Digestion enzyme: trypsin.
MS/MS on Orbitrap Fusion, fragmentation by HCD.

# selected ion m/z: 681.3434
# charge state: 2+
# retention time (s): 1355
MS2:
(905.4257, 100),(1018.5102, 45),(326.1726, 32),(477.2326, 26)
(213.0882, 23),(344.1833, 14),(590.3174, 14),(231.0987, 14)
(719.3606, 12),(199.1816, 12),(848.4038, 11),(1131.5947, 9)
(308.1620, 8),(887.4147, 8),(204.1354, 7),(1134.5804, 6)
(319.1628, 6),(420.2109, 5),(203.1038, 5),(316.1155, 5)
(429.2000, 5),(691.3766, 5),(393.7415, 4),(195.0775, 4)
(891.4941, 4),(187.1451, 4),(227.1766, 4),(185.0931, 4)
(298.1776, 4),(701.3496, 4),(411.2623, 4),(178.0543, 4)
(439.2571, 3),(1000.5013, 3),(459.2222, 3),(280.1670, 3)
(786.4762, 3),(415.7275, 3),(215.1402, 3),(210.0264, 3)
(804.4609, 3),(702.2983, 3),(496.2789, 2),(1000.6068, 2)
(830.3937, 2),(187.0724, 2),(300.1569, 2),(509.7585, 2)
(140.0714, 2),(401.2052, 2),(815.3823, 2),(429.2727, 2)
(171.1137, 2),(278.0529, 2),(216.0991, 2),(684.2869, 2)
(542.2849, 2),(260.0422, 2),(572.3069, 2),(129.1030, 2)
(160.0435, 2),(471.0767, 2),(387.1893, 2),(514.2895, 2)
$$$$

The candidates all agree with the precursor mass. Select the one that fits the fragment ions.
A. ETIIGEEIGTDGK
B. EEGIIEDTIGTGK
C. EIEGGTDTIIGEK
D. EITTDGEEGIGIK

(A)
Series b and y, matched ions: 14 for A, 6 for B, 2 for C and 3 for D.

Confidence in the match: 0.99
Peaks accounted for: y2 +GK = 204.14 | y3 +D = 319.16 | y4 +T = 420.21 | y5 +G = 477.23 | y6 +I = 590.32 | y7 +E = 719.36 | y8 +E = 848.40 | y9 +G = 905.43 | y10 +I = 1018.51 | y10^2 = 509.76 | y11 +I = 1131.59 | b2 +ET = 231.10 | b3 +I = 344.18 | b5 +IG = 514.29 | y1-18 = 129.10 | y5-18 = 459.22 | y6-18 = 572.31 | y7-18 = 701.35 | y8-18 = 830.39 | y9-18 = 887.41 | y10-18 = 1000.50 | b2-18 = 213.09 | b3-18 = 326.17 | b4-18 = 439.26 | b5-18 = 496.28 | a2 = 203.10 | IG internal = 171.11 | GE internal = 187.07 | TI-28 internal = 187.15 | II-28 internal = 199.18 | TI internal = 215.14 | II internal = 227.18 | IGE internal = 300.16 | GEE internal = 316.12 | IGTD internal = 387.19 | EIGT internal = 401.21 | IGEE internal = 429.20